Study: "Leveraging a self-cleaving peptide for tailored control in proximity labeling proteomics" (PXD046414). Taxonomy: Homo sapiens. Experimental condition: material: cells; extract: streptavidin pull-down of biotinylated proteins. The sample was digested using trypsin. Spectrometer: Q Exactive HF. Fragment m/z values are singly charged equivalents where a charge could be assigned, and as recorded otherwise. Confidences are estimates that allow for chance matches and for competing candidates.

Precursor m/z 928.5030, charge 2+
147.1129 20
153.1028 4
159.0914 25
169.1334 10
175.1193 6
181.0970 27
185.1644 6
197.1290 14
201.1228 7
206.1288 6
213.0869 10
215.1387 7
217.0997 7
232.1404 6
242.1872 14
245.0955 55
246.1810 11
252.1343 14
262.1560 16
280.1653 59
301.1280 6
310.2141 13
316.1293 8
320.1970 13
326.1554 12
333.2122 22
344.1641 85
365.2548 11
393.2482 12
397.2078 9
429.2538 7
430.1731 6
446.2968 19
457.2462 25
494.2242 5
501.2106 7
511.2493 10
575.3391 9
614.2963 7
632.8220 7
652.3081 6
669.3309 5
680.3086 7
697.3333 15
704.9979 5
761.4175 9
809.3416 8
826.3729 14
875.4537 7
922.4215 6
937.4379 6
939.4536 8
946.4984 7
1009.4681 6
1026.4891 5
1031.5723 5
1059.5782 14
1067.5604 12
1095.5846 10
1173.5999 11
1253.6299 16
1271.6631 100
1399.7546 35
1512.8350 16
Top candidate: M[Oxidation]PVIKPDIANWELSVK (confidence 0.99)
Monoisotopic mass: 1854.9914 Da; Backbone bonds with an ion: 13 of 15; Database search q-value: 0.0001; Protein: Propionyl-CoA carboxylase alpha chain, mitochondrial (PCCA, P05165); Taxon: Homo sapiens
Peak labels: [(147.1129, "y1"), (159.0914, "W immonium"), (169.1334, "PV-CO internal"), (181.0970, "b2-CH4SO"), (197.1290, "PV internal"), (201.1228, "LS internal"), (213.0869, "PD internal"), (217.0997, "a2"), (242.1872, "IK internal"), (245.0955, "b2"), (246.1810, "y2"), (280.1653, "b3-CH4SO"), (301.1280, "NW internal"), (310.2141, "PVI internal"), (316.1293, "WE internal"), (326.1554, "b3-H2O"), (333.2122, "y3"), (344.1641, "b3"), (393.2482, "b4-CH4SO"), (397.2078, "PDIA internal"), (429.2538, "a4"), (430.1731, "NWE internal"), (446.2968, "y4"), (457.2462, "b4"), (501.2106, "ANWE internal"), (511.2493, "PDIAN internal"), (575.3391, "y5"), (632.8220, "b11-NH3^2"), (697.3333, "PDIANW internal"), (761.4175, "y6"), (875.4537, "y7"), (946.4984, "y8"), (1059.5782, "y9"), (1095.5846, "b10"), (1271.6631, "y11"), (1399.7546, "y12"), (1512.8350, "y13")]